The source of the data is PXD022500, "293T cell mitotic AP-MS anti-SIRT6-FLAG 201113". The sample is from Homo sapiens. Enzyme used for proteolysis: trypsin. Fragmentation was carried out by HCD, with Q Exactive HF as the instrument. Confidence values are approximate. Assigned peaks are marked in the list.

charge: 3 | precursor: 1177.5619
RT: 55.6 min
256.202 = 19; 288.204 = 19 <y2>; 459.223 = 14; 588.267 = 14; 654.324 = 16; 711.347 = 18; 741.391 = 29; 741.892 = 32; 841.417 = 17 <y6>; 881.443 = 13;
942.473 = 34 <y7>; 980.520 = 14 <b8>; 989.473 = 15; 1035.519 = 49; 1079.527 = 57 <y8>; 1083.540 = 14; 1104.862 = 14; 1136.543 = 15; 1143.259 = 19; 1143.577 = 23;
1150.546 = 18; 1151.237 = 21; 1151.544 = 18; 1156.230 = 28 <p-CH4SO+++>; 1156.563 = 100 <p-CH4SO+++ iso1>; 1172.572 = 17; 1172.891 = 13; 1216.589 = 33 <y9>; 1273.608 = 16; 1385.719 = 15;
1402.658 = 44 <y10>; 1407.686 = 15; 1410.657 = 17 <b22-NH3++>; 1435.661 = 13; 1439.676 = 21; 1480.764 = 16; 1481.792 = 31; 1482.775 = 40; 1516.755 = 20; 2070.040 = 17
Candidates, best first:
  YPIEH[Carbamidomethyl]GIITNWDDM[Oxidation]EKIWHHTFYNELR, probability 0.15
  [Carbamidomethyl]-YPIEHGIITNWDDM[Oxidation]EKIWHHTFYNELR, probability 0.15
  YPIE[Carbamidomethyl]HGIITNWDDM[Oxidation]EKIWHHTFYNELR, probability 0.05
  none of these, probability 0.65
Measured neutral mass: 3529.664 Da